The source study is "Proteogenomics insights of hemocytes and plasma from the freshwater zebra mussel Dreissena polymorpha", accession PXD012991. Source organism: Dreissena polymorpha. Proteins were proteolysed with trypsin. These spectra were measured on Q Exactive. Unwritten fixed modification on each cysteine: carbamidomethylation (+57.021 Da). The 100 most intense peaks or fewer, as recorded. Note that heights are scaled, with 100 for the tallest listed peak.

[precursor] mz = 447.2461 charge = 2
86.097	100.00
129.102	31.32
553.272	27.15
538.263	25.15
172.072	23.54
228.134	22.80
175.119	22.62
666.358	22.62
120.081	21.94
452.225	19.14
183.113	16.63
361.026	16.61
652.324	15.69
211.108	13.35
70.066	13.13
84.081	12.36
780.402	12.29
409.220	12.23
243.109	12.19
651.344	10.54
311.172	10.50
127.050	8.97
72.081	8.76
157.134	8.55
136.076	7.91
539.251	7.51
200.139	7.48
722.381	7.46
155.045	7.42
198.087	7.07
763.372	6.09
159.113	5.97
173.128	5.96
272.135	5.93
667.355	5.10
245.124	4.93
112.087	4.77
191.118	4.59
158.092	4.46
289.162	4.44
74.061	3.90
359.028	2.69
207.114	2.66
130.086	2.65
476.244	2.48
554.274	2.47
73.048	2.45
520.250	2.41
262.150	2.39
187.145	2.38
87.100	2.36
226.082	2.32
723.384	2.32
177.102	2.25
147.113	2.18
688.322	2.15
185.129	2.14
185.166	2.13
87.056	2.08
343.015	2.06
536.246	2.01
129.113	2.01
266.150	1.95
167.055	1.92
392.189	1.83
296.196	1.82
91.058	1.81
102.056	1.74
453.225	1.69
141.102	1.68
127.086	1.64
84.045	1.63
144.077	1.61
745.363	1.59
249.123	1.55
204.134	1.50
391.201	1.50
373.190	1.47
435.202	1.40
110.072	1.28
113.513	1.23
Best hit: LNLTYNR - high, 99%
Modifications: none | Formula: C39H64N12O12 | Calculated mass: 892.4767 Da | Precursor mass error: +1.1 ppm | Intensity explained: 45% | Bonds covered: 6 of 6 | Protein's organism: Dreissena polymorpha | Observed mass: 892.478 Da | Stretches of unproven order: none
Peaks accounted for: 74.061 imm. T; 86.097 imm. L/I; 87.056 imm. N; 87.100 imm. L/I 13C; 112.087 imm. R-NH3; 129.113 imm. R; 136.076 imm. Y; 158.092 y1-NH3; 175.119 y1; 200.139 a2; 211.108 b2-NH3; 228.134 b2; 272.135 y2-NH3; 289.162 y2; 435.202 y3-NH3; 452.225 y3; 453.225 y3 13C; 536.246 y4-NH3; 553.272 y4; 554.274 y4 13C; 666.358 y5; 667.355 y5 13C; 763.372 y6-NH3; 780.402 y6